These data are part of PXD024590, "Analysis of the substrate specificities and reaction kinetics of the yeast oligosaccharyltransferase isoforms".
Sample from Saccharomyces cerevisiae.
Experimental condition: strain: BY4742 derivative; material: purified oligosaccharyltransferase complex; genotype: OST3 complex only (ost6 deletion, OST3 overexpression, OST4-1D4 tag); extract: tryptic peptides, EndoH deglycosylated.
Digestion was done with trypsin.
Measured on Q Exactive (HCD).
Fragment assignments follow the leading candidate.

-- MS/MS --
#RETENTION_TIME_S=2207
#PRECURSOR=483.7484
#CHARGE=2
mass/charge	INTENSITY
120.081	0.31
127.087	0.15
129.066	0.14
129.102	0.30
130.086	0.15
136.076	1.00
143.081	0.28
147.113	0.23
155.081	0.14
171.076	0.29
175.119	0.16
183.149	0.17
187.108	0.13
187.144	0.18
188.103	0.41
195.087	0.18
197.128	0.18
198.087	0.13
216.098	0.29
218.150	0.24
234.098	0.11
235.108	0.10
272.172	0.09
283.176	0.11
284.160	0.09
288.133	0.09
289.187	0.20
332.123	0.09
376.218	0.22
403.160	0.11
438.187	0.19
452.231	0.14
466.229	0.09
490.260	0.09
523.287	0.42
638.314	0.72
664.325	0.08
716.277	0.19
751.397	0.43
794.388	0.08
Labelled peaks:
147.113: y1 +K
218.150: y2 +A
289.187: y3 +A
376.218: y4 +S
523.287: y5 +F
638.314: y6 +D
751.397: y7 +L
216.098: b2 +NT
129.102: y1-18
130.086: y1-17
198.087: b2-18
188.103: a2
143.081: AA internal
235.108: FS internal
120.081: F immonium
Peptide call: NTLDFSAAK 0.99
Precursor mass error: +0.5 ppm; Explained intensity: 51%; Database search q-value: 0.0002; Source protein: Nucleus export protein BRL1 (BRL1, P38770); Position in protein: 60-68; Neutral mass: 965.482 Da